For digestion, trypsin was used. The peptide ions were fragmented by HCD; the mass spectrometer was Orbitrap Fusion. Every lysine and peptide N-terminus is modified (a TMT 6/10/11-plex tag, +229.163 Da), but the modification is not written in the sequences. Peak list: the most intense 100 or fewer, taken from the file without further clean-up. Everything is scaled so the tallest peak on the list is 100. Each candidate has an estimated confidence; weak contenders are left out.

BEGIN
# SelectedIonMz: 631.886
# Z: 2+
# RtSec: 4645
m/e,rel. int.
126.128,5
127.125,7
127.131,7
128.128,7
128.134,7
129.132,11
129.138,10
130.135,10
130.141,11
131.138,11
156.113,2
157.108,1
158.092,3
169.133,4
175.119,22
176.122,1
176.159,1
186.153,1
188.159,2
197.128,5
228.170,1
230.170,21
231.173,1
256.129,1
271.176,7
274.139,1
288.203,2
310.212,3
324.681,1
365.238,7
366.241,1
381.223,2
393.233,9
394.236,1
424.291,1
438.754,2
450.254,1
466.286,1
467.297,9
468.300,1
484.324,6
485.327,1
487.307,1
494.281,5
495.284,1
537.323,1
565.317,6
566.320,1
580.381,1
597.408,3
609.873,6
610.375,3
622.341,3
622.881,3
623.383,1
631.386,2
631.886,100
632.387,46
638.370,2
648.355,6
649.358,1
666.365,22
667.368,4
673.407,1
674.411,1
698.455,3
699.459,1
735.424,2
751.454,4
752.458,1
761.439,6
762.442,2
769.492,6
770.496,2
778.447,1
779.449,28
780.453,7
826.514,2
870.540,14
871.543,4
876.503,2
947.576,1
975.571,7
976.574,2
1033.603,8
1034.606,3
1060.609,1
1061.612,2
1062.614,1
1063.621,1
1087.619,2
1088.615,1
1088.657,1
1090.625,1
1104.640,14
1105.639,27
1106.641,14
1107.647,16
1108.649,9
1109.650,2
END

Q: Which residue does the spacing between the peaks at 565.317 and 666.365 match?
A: The gap amounts to 101.048; the matching residue is threonine (T) at residue mass 101.048.

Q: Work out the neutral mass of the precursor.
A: Mass (neutral) 1261.757 Da, computed as (m/z − 1.00728) × 2.

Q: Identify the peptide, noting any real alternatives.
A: YTATLPVLR (99%)

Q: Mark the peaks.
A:
| m/z | ion |
|---|---|
| 126.128 | tag reporter |
| 127.125 | tag reporter |
| 127.131 | tag reporter |
| 128.128 | tag reporter |
| 128.134 | tag reporter |
| 129.132 | tag reporter |
| 129.138 | tag reporter |
| 130.135 | tag reporter |
| 130.141 | tag reporter |
| 131.138 | tag reporter |
| 157.108 | y1-H2O+ |
| 158.092 | y1-NH3+ |
| 169.133 | int. PV-CO |
| 175.119 | y1+ |
| 176.122 | y1+ 13C |
| 197.128 | int. PV |
| 230.170 | whole tag |
| 231.173 | whole tag 13C |
| 256.129 | int. TAT-H2O |
| 271.176 | y2-NH3+ |
| 274.139 | int. TAT |
| 288.203 | y2+ |
| 310.212 | int. LPV |
| 365.238 | a1+ |
| 366.241 | a1+ 13C |
| 393.233 | b1+ |
| 394.236 | b1+ 13C |
| 466.286 | a2+ |
| 467.297 | y4-NH3+ |
| 468.300 | y4-NH3+ 13C |
| 484.324 | y4+ |
| 485.327 | y4+ 13C |
| 494.281 | b2+ |
| 495.284 | b2+ 13C |
| 537.323 | a3+ |
| 565.317 | b3+ |
| 566.320 | b3+ 13C |
| 580.381 | y5-NH3+ |
| 597.408 | y5+ |
| 622.881 | prec-H2O++ |
| 623.383 | prec-H2O++ 13C |
| 631.886 | prec++ |
| 632.387 | prec++ 13C |
| 638.370 | a4+ |
| 648.355 | b4-H2O+ |
| 649.358 | b4-H2O+ 13C |
| 666.365 | b4+ |
| 667.368 | b4+ 13C |
| 698.455 | y6+ |
| 699.459 | y6+ 13C |
| 751.454 | a5+ |
| 752.458 | a5+ 13C |
| 761.439 | b5-H2O+ |
| 762.442 | b5-H2O+ 13C |
| 769.492 | y7+ |
| 770.496 | y7+ 13C |
| 779.449 | b5+ |
| 780.453 | b5+ 13C |
| 870.540 | y8+ |
| 871.543 | y8+ 13C |
| 876.503 | b6+ |
| 947.576 | a7+ |
| 975.571 | b7+ |
| 976.574 | b7+ 13C |
| 1088.657 | b8+ |

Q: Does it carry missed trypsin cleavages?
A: None.

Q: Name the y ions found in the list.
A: y1, y2, y4, y5, y6, y7 and y8.